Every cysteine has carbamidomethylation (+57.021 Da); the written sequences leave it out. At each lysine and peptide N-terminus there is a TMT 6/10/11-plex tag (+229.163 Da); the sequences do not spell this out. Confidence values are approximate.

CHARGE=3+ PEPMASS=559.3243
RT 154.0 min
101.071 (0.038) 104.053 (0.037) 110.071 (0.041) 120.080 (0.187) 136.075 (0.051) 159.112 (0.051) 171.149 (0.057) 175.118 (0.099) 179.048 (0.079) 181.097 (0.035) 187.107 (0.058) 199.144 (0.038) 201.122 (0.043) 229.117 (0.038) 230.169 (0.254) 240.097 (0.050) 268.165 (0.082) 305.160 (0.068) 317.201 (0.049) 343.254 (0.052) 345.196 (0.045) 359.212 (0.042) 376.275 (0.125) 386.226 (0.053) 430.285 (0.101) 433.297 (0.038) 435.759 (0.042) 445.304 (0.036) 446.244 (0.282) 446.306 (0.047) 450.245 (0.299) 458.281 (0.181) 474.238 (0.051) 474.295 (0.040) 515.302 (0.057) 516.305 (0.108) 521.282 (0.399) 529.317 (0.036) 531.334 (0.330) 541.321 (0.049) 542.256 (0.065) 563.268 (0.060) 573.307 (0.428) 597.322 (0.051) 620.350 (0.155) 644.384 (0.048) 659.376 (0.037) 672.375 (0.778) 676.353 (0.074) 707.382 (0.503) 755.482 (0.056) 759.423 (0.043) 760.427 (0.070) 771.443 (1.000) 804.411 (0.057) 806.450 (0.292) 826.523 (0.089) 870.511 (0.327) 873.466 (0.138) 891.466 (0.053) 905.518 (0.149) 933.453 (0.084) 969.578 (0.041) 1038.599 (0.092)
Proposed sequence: DLDVVVVSVAGAFR
Confidence: 99%
Next best: none
Formula: C73[13C]4H127N18[15N]O22; Calculated mass: 1674.9508 Da; Error: +0.2 ppm; Explained intensity: 68%; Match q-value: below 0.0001; Source protein: GB1/RHD3-type G domain-containing protein (ATL3, A0ABI8AGF4); Protein positions: 39-52; Species: Felis catus; Measured neutral mass: 1674.951 Da; Residues the ladder does not order: G11-F13
Annotated peaks:
  120.080 immonium F
  159.112 int. VS-CO
  171.149 int. VV-CO
  175.118 y1
  187.107 int. VS
  199.144 int. VV
  201.122 int. LD-CO
  229.117 int. LD
  230.169 intact tag
  305.160 y2-NH3
  317.201 a1
  345.196 b1
  430.285 a2
  450.245 y4
  458.281 b2
  521.282 y5
  573.307 b3
  620.350 y6
  644.384 a4
  672.375 b4
  707.382 y7
  771.443 b5
  806.450 y8
  870.511 b6
  905.518 y9
  969.578 b7
  1038.599 b8-H2O

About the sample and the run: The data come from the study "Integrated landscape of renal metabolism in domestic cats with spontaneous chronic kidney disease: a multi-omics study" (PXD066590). The specimen is from Felis catus. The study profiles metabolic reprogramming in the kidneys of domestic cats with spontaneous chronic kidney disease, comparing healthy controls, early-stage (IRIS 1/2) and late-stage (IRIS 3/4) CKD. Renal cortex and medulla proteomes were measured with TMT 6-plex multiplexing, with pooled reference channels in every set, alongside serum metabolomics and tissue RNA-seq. Recorded for this sample: material: kidney cortex. Digestion: trypsin. Data acquired on Orbitrap Fusion Lumos.